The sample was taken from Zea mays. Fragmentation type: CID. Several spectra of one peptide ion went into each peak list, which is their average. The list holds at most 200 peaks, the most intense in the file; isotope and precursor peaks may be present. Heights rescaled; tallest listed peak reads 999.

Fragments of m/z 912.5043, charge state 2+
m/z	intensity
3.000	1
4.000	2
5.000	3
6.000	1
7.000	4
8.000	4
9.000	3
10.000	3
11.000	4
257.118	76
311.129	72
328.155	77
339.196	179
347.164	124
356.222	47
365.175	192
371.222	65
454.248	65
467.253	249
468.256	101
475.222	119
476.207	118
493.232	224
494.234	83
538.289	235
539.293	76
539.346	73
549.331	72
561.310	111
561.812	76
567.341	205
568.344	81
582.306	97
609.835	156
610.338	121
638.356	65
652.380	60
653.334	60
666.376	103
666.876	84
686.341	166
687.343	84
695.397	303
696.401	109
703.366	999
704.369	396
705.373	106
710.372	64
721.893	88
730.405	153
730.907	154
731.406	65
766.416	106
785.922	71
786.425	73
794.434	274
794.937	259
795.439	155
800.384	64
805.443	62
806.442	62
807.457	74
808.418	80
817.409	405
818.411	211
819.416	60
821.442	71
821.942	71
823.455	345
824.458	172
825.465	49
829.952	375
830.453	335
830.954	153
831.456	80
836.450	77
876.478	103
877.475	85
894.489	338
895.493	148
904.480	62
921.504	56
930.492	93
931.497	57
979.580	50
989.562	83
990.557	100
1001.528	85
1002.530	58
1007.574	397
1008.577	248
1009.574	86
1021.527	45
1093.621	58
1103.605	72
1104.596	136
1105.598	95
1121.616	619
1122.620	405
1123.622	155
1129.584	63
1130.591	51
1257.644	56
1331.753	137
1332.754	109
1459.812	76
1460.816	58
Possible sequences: {"ISLGPVQQALNPLQQAF": 0.99}
Modifications: none; Molecular formula: C83H134N22O24; Monoisotopic mass: 1822.9941 Da; Matched intensity: 71%; Bond coverage: 9 of 16; Order not fixed by the main ion series: I1-G4, P5-V6, P12-L13, Q15-F17
Peak assignments: 257.118 [internal QQ], 328.155 [internal QQA], 339.196 [internal PLQ], 347.164 [y3-18], 365.175 [y3], 371.222 [b4], 467.253 [internal PLQQ], 468.256 [internal PLQQ M+1], 475.222 [y4-18], 476.207 [y4-17], 493.232 [y4], 494.234 [y4 M+1], 538.289 [internal PLQQA], 539.293 [internal PLQQA M+1], 539.346 [a6], 549.331 [b6-18], 567.341 [b6], 568.344 [b6 M+1], 686.341 [y6-17], 687.343 [y6-17 M+1], 695.397 [b7], 696.401 [b7 M+1], 703.366 [y6], 704.369 [y6 M+1], 705.373 [y6 M+2], 800.384 [y7-17], 805.443 [b8-18], 806.442 [b8-18 M+1], 817.409 [y7], 818.411 [y7 M+1], 819.416 [y7 M+2], 823.455 [b8], 824.458 [b8 M+1], 825.465 [b8 M+2], 876.478 [b9-18], 877.475 [b9-18 M+1], 894.489 [b9], 895.493 [b9 M+1], 930.492 [y8], 931.497 [y8 M+1], 979.580 [a10], 989.562 [b10-18], 990.557 [b10-18 M+1], 1001.528 [y9], 1002.530 [y9 M+1], 1007.574 [b10], 1008.577 [b10 M+1], 1009.574 [b10 M+2], 1093.621 [a11], 1103.605 [b11-18], 1104.596 [b11-17], 1105.598 [b11-17 M+1], 1121.616 [b11], 1122.620 [b11 M+1], 1123.622 [b11 M+2], 1129.584 [y10], 1130.591 [y10 M+1], 1257.644 [y11], 1331.753 [b13], 1332.754 [b13 M+1], 1459.812 [b14], 1460.816 [b14 M+1]